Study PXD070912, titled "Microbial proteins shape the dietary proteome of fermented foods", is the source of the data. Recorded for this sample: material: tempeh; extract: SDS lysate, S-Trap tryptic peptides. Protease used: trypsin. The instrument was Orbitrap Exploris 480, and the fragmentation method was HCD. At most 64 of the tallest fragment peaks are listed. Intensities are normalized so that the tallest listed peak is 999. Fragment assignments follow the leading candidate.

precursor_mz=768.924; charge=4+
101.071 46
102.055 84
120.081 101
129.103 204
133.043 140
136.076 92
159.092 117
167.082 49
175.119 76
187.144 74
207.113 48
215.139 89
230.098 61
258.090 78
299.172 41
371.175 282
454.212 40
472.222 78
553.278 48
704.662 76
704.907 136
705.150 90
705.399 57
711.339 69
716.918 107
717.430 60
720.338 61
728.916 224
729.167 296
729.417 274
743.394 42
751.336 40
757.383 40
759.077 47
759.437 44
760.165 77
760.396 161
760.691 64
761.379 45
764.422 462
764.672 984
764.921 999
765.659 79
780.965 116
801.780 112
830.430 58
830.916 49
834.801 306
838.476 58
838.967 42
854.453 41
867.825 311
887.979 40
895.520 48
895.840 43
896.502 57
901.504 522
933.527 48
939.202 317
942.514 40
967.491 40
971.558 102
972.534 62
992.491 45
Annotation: 175.12 y1+ +R; 716.92 y13++; 780.97 y14++ +K; 838.48 y15++ +D; 801.78 y21+++; 834.80 y22+++ +V; 867.83 y23+++ +V; 901.50 y24+++ +T; 939.20 y25+++ +L; 971.56 y26+++ +P; 728.92 y26++++; 258.09 b2+ +C(+57.02)P; 371.18 b3+ +L; 472.22 b4+ +T; 454.21 b4-H2O+; 553.28 b5-H2O+; 133.04 a1+; 230.10 a2+; 764.42 precursor-H2O++++; 764.67 precursor-NH3++++; 187.14 internal-LT-CO; 215.14 internal-LT; 101.07 immonium Q; 102.06 immonium E; 136.08 immonium Y; 729.17 y26++++ 13C; 729.42 y26++++ 13C2; 764.92 precursor-NH3++++ 13C
Peptide: C(+57.02)PLTVVQSRNELDKGIGTIISSPYRIR 90%
Chemical formula: C133H226N40O41S; Monoisotopic mass: 3071.6550 Da; Residues whose order the peaks leave open: Q7-L12, G15-I26